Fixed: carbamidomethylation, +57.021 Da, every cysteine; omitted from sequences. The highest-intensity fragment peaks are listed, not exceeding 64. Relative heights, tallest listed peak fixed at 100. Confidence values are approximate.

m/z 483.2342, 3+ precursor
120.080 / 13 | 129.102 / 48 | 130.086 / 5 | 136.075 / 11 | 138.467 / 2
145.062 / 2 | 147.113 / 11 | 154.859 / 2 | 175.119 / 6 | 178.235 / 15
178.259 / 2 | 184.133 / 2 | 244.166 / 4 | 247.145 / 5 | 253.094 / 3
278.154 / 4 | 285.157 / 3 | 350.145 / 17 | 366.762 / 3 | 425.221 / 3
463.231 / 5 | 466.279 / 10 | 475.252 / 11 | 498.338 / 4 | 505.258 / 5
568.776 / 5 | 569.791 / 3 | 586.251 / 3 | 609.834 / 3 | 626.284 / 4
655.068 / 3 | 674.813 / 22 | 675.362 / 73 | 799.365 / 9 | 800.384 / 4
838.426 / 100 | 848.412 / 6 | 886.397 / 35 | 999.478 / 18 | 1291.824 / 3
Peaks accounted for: 147.113 y1 +K; 278.154 y2 +M; 425.221 y3 +F; 799.365 y7; 886.397 y8 +S; 999.478 y9 +I; 568.776 y10++ +H; 626.284 y11++ +D; 674.813 y12++ +P; 129.102 y1-H2O; 130.086 y1-NH3; 350.145 internal PDH; 463.231 internal PDHI; 120.080 immonium F
Possible peptides:
#1 VPDHISGESTFMK (99%)
Precursor error: -0.4 ppm
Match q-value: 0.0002
Neutral mass: 1446.681 Da
Order taken from the database: G7-T10

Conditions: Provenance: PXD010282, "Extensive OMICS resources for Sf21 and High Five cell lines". The study's record names Spodoptera frugiperda and Trichoplusia ni. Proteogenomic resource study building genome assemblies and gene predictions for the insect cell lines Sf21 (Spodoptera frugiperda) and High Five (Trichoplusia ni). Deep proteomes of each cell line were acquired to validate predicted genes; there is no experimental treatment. Recorded for this sample: strain: High Five; material: cells; extract: tryptic peptides, high pH reversed-phase prefractionated; method: MaxQuant Andromeda peak list, HCD FTMS. Digestion enzyme: trypsin. The peak lists were processed by MaxQuant, which moves fragments of known charge to their 1+ m/z.